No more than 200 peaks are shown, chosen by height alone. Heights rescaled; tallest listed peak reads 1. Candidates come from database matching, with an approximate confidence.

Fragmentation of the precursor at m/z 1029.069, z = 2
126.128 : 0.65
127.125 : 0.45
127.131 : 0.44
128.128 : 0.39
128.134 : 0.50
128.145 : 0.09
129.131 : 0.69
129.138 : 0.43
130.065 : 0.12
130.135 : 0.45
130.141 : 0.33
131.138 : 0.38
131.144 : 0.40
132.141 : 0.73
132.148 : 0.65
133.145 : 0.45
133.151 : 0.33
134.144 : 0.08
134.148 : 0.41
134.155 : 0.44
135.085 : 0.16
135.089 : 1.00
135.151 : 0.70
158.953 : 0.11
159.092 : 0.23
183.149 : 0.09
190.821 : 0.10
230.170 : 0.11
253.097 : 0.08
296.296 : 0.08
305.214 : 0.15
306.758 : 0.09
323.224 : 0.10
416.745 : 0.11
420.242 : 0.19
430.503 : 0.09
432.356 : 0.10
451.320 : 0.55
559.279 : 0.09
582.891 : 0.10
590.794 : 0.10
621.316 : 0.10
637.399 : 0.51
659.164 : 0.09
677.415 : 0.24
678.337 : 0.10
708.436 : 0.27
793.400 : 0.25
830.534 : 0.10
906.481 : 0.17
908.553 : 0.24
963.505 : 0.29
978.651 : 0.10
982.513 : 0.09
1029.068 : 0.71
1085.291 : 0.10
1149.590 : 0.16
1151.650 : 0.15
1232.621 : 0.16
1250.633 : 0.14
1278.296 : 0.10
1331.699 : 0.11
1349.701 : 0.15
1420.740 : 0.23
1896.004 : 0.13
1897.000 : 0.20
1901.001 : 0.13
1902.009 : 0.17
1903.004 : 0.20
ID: (+304.21)-DGSGTALGWTVAWK(+304.21)
Reliability: 0.99
Intensity explained: 75% | Backbone bonds with an ion: 10 of 13 | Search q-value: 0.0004 | Source protein: Streptavidin (P22629) | Order not shown by the fragments: G2-G4, T5-A6
Peaks accounted for: 126.128 = tag reporter, 127.125 = tag reporter, 127.131 = tag reporter, 128.128 = tag reporter, 128.134 = tag reporter, 129.131 = tag reporter, 129.138 = tag reporter, 130.135 = tag reporter, 130.141 = tag reporter, 131.138 = tag reporter, 131.144 = tag reporter, 132.141 = tag reporter, 132.148 = tag reporter, 133.145 = tag reporter, 133.151 = tag reporter, 134.144 = tag reporter, 134.148 = tag reporter, 134.155 = tag reporter, 135.151 = tag reporter, 159.092 = imm. W, 305.214 = cleaved tag, 420.242 = b1, 451.320 = y1, 621.316 = b4, 637.399 = y2, 708.436 = y3, 793.400 = b6, 906.481 = b7, 908.553 = y5, 963.505 = b8, 1029.068 = precursor 2+, 1149.590 = b9, 1151.650 = y7, 1232.621 = b10-H2O, 1250.633 = b10, 1331.699 = b11-H2O, 1349.701 = b11, 1420.740 = b12

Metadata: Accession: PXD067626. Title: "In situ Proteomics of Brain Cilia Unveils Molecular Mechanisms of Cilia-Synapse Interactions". The biological source of the sample is Mus musculus. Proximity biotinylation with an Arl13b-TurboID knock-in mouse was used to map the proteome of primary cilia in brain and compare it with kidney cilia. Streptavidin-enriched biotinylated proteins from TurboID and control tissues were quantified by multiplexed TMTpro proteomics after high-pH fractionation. Experimental condition: extract: streptavidin-enriched biotinylated proteins; fraction: fraction 11. Proteolysis: trypsin. Fragmentation | HCD.